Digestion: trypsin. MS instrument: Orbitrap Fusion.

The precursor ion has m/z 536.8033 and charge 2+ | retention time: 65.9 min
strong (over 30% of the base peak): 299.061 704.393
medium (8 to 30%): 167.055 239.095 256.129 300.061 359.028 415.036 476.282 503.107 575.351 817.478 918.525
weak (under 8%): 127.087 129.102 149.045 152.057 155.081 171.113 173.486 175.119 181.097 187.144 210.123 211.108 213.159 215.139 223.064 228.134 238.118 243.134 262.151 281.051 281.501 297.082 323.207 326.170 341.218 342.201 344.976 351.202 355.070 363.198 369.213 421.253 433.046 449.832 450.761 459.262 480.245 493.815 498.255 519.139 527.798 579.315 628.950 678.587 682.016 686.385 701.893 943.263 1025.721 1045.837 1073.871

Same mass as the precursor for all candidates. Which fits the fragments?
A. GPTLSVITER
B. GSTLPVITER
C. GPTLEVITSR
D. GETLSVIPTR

Result: C, GPTLEVITSR. How many b and y ions match? 7 for A, 1 for B, 12 for C and 1 for D.

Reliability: 0.99
Peak labels: 127.087 -> a2, 155.081 -> b2, 175.119 -> y1, 228.134 -> a3, 238.118 -> b3-18, 256.129 -> b3, 262.151 -> y2, 341.218 -> a4, 342.201 -> internal LEV, 351.202 -> b4-18, 363.198 -> y3, 369.213 -> b4, 450.761 -> y8-18^2, 476.282 -> y4, 480.245 -> b5-18, 498.255 -> b5, 527.798 -> p-18^2, 575.351 -> y5, 579.315 -> b6-18, 686.385 -> y6-18, 704.393 -> y6, 817.478 -> y7, 918.525 -> y8